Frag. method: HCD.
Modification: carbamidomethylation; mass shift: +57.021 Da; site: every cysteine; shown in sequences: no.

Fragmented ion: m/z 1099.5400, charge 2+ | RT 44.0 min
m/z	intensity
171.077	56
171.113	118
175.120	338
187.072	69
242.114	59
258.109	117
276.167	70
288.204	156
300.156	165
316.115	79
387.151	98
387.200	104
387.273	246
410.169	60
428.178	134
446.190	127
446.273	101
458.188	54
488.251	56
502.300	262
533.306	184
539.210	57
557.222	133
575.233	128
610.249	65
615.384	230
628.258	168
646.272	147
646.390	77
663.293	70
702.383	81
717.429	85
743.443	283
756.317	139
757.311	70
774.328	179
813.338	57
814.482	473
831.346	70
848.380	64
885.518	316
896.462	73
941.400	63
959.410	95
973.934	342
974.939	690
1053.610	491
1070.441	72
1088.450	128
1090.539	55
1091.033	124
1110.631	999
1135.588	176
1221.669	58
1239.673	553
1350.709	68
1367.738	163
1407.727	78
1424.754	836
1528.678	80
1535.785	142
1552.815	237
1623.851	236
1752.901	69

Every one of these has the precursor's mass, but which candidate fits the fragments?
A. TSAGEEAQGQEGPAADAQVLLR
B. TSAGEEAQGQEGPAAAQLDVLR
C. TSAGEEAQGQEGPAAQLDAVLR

Choice B (TSAGEEAQGQEGPAAAQLDVLR).

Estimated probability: 99%
Identified fragments: 1110.631 is y11+, 1424.754 is y14+, 1239.673 is y12+, 1053.610 is y10+, 814.482 is y7+, 175.120 is y1+, 885.518 is y8+, 743.443 is y6+, 502.300 is y4+, 387.273 is y3+, 1552.815 is y15+, 1623.851 is y16+, 615.384 is y5+, 774.328 is b8+, 628.258 is b7-H2O+, 1367.738 is y13+, 288.204 is y2+, 646.272 is b7+, 1535.785 is y15-NH3+, 756.317 is b8-H2O+, 428.178 is b5-H2O+, 557.222 is b6-H2O+, 1088.450 is b11+, 575.233 is b6+, 446.190 is b5+, 1091.033 is p-NH3++, 258.109 is internal QE, 387.151 is internal AGEE, 959.410 is b10+, 316.115 is internal GEE, 1407.727 is y14-NH3+, 1070.441 is b11-H2O+, 831.346 is b9+, 1752.901 is y17+, 187.072 is internal GE, 1350.709 is y13-NH3+, 941.400 is b10-H2O+, 242.114 is b3-H2O+, 1221.669 is y12-H2O+, 813.338 is b9-H2O+, 171.077 is b2-H2O+, 1090.539 is p-H2O++, 458.188 is internal EEAQ